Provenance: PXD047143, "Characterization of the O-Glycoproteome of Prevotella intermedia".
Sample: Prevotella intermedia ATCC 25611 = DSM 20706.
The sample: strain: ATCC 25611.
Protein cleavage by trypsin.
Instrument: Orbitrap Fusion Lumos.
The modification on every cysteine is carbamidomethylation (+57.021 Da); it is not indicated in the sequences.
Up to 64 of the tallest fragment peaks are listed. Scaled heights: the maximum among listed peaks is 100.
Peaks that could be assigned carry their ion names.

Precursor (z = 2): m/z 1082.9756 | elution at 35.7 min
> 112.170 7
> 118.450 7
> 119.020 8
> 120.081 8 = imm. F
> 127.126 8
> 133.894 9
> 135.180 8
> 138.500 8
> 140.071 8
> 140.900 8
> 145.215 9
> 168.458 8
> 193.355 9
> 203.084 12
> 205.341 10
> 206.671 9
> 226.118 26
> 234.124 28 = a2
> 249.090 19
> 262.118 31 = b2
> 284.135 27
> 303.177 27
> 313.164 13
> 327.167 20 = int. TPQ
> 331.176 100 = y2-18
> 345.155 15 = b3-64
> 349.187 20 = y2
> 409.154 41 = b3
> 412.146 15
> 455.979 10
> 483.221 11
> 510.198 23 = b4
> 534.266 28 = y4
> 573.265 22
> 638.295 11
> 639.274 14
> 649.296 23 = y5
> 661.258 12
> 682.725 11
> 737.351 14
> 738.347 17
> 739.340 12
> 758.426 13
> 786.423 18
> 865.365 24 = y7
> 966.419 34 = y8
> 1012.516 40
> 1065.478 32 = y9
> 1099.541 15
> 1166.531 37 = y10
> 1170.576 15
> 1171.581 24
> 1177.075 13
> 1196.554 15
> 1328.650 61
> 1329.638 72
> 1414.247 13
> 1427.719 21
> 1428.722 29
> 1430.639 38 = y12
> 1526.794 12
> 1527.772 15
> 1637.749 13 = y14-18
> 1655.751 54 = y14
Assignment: NFM[Oxidation]TPQTYTVTSEDGQW[Oxidation]K (prob. 75%)
Observed mass: 2163.937 Da